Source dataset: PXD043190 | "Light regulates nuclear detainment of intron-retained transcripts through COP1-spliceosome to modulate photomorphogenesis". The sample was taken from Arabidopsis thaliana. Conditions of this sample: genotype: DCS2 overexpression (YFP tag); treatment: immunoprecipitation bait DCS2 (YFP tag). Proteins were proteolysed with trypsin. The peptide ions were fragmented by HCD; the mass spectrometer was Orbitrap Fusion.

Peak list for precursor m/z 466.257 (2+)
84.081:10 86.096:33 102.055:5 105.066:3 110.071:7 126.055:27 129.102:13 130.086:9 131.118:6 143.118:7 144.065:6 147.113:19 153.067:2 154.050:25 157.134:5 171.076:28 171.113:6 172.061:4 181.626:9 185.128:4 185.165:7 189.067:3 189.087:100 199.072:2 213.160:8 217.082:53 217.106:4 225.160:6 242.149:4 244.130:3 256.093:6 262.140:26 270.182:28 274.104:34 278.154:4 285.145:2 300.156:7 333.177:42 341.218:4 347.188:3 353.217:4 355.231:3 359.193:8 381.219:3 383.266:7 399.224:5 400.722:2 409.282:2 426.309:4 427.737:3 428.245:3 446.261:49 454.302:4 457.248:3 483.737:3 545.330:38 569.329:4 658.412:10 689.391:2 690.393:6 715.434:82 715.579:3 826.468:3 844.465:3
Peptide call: SEGLVLADK, probability 0.99
Mods: none
Formula: C40H70N10O15
Calculated mass: 930.5022 Da
Bonds covered: 7 of 8
Peptide ends: one end was not made by the enzyme
Order not fixed by the main ion series: S1-E2
Ions assigned:
84.081 10 imm K-NH3
86.096 33 imm L/I
102.055 5 imm E
105.066 3 unknown
110.071 7 unknown
126.055 27 unknown
129.102 13 y1-H2O
130.086 9 y1-NH3
131.118 6 unknown
143.118 7 int GL-CO
144.065 6 unknown
147.113 19 y1
153.067 2 unknown
154.050 25 unknown
157.134 5 int LA-CO
171.076 28 unknown
171.113 6 int GL
172.061 4 unknown
181.626 9 unknown
185.128 4 int LA
185.165 7 int LV-CO
189.067 3 unknown
189.087 100 a2
199.072 2 b2-H2O
213.160 8 int LV
217.082 53 b2
217.106 4 unknown
225.160 6 unknown
242.149 4 unknown
244.130 3 y2-H2O
256.093 6 b3-H2O
262.140 26 y2
270.182 28 int GLV
274.104 34 b3
278.154 4 unknown
285.145 2 unknown
300.156 7 int EGL
333.177 42 y3
341.218 4 unknown
347.188 3 unknown
353.217 4 unknown
355.231 3 unknown
359.193 8 unknown
381.219 3 unknown
383.266 7 int GLVL
399.224 5 int EGLV
400.722 2 unknown
409.282 2 unknown
426.309 4 unknown
427.737 3 unknown
428.245 3 unknown
446.261 49 y4
454.302 4 unknown
457.248 3 unknown
483.737 3 unknown
545.330 38 y5
569.329 4 unknown
658.412 10 y6
689.391 2 unknown
690.393 6 unknown
715.434 82 y7
715.579 3 unknown
826.468 3 y8-H2O
844.465 3 unknown